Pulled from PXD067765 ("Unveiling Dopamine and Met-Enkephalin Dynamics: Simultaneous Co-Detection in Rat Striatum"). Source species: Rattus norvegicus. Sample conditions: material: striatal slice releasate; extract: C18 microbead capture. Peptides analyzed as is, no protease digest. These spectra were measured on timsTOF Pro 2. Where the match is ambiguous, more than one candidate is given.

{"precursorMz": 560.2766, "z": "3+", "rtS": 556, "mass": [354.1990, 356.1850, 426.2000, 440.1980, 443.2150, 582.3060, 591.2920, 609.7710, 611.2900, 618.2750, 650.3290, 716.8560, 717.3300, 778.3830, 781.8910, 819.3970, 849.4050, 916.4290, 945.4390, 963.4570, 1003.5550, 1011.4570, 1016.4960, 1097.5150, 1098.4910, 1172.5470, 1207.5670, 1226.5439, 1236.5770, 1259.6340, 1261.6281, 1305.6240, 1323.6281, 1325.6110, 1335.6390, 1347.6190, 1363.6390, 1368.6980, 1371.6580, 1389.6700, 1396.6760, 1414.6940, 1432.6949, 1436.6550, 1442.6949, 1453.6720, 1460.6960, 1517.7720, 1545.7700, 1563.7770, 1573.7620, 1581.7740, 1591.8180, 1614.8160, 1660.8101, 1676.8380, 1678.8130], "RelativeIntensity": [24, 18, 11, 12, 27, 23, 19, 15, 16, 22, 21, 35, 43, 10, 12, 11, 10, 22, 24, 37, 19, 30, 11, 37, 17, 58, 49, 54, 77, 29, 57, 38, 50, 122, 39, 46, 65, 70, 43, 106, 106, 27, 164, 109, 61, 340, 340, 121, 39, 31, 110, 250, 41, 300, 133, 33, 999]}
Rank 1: PKQVEVRM[Oxidation]HDSHLS
Probability: 99%
Mods: oxidation on M8
Formula: C70H115N23O23S
Calculated monoisotopic mass: 1677.8257 Da
Precursor mass error: -10.5 ppm
Intensity explained: 72%
Cleavages seen: 9 of 13
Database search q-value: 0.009
Neutral mass: 1677.808 Da
Peak annotations:
mz,ion
354.1990,b3
356.1850,y3
443.2150,y4
582.3060,b5
778.3830,b13-H2O²⁺
1097.5150,y9
1226.5439,y10
1236.5770,b10
1259.6340,b11-CH4SO
1261.6281,y11-CH4SO
1305.6240,b11-H2O
1323.6281,b11
1325.6110,y11
1389.6700,y12-CH4SO
1396.6760,b12-CH4SO
1432.6949,a12
1436.6550,y12-NH3
1442.6949,b12-H2O
1453.6720,y12
1460.6960,b12
1517.7720,y13-CH4SO
1545.7700,a13
1563.7770,y13-H2O
1573.7620,b13
1581.7740,y13
1678.8130,prec